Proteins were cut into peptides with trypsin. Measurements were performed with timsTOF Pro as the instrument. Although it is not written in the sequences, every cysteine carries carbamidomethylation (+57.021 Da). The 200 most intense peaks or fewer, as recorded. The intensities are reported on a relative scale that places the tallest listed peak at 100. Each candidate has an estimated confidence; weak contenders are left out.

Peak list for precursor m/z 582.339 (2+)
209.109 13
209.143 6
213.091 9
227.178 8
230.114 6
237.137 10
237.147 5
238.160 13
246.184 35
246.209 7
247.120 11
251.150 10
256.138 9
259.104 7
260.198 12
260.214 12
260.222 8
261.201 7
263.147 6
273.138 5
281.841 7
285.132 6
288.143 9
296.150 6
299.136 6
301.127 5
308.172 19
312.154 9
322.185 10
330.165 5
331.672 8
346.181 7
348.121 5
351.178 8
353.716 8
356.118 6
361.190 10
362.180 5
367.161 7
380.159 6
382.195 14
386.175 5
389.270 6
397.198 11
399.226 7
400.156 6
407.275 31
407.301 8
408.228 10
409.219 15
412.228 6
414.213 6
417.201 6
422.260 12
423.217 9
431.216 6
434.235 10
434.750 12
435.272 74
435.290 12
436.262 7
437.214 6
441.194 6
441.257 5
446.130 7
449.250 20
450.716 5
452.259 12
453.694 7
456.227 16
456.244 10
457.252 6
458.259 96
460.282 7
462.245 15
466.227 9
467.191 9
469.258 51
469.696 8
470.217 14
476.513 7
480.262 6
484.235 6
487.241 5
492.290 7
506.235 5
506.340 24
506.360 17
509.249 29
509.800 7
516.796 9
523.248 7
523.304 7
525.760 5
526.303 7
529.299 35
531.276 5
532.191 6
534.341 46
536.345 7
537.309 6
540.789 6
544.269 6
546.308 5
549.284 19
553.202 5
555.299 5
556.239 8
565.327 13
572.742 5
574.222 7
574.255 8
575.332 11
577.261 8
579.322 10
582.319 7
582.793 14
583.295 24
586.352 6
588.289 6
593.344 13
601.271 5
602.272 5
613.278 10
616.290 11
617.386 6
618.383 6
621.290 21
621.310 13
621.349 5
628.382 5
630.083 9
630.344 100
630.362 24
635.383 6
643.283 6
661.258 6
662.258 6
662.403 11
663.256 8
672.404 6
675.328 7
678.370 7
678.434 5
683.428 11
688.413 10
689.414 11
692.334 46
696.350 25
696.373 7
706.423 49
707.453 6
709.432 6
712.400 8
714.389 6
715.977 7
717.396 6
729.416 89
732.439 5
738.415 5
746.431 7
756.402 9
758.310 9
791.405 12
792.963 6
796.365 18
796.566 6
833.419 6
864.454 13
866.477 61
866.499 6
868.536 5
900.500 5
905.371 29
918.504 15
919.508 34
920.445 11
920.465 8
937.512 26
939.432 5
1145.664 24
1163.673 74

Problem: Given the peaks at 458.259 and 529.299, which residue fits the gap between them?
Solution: The match is alanine (A): gap 71.040, residue mass 71.037.

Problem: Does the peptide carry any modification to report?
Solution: No modifications to list.

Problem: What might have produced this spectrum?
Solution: LLAHVTAPDVK, probability 99%

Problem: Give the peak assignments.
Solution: y6 (630.344); y4 (458.259); y7 (729.416); precursor (1163.673); b4 (435.272); y8 (866.477); y9++ (469.258); b7 (706.423); b5 (534.341); y2 (246.184); y5 (529.299); y9-H2O (919.508); a4 (407.275); y9 (937.512); int AHV (308.172); b9 (918.504); int AHVT (409.219); b7-H2O (688.413); int HV (237.137); int PDV (312.154); y10-H2O++ (516.796); y7-NH3 (712.400); b7++ (353.716); b2 (227.178); b6 (635.383); b6-H2O (617.386); a7 (678.434); b9-H2O (900.500)